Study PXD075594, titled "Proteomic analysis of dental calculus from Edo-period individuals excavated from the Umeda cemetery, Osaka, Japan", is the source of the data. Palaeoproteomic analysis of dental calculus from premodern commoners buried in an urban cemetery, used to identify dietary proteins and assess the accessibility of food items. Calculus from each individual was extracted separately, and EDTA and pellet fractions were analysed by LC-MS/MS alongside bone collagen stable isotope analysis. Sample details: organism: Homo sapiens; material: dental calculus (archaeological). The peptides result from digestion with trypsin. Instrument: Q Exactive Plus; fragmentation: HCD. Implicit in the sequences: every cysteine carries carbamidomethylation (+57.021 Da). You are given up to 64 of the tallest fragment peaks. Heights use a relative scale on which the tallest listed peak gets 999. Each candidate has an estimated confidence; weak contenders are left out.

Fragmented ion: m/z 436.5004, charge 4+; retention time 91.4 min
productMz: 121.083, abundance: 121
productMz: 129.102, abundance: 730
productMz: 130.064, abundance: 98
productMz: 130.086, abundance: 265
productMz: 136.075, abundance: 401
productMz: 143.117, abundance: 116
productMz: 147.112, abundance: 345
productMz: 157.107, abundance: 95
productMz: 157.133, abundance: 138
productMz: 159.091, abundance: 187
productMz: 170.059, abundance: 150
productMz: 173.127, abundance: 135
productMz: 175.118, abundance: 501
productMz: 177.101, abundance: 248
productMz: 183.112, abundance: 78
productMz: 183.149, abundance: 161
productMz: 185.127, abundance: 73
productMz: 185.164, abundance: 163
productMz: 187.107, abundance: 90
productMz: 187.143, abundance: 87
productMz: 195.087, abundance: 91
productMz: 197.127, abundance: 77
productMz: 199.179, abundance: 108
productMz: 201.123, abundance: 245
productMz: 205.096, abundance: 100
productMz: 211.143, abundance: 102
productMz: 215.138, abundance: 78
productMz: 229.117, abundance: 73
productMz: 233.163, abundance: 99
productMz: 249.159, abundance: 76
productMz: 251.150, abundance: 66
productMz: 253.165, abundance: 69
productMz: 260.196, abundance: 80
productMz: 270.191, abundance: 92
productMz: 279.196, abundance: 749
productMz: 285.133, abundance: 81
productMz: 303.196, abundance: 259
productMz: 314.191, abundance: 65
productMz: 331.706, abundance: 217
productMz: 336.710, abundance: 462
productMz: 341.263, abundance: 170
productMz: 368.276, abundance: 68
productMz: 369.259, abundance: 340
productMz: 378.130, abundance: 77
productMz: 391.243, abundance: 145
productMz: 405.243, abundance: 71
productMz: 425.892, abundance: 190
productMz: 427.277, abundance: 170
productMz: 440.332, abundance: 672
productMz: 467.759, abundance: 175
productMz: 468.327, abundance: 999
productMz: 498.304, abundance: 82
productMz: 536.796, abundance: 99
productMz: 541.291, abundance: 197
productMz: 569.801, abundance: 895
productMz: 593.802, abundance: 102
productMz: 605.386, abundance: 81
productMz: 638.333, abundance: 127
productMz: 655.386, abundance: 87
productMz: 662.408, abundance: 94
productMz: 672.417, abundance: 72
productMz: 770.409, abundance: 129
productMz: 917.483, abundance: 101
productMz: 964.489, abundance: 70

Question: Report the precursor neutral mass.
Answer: 1741.972 Da, found by subtracting 1.00728 from the m/z and multiplying the difference by 4.

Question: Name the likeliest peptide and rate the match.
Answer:
1. RLVVHGFFN(+0.98)DIIRR (prob. 99%)

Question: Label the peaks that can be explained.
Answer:
157.107  y1-H2O
175.118  y1
177.101  internal-GF-CO
195.087  internal-HG
201.123  internal-DI-CO
205.096  internal-GF
229.117  internal-DI
253.165  b2-NH3
270.191  b2
279.196  y4²⁺
303.196  b5²⁺
314.191  y2-NH3
331.706  b6²⁺
336.710  y5²⁺
341.263  a3
369.259  b3
378.130  internal-FN(+0.98)D
405.243  b7²⁺
425.892  y10³⁺
427.277  y3-NH3
440.332  a4
467.759  y7²⁺
468.327  b4
498.304  internal-DIIR
541.291  y8²⁺
569.801  y9²⁺
593.802  b10²⁺
605.386  b5
638.333  y10²⁺
655.386  y5-NH3
662.408  b6
672.417  y5
770.409  y6-NH3
917.483  y7-NH3

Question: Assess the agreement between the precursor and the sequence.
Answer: Theoretical m/z = 436.5008, thus error = -0.9 ppm.

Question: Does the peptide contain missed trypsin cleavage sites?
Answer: 2, C-terminal to R1 and R13.

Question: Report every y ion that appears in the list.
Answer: y1, y4, y5, y7, y8, y9 and y10.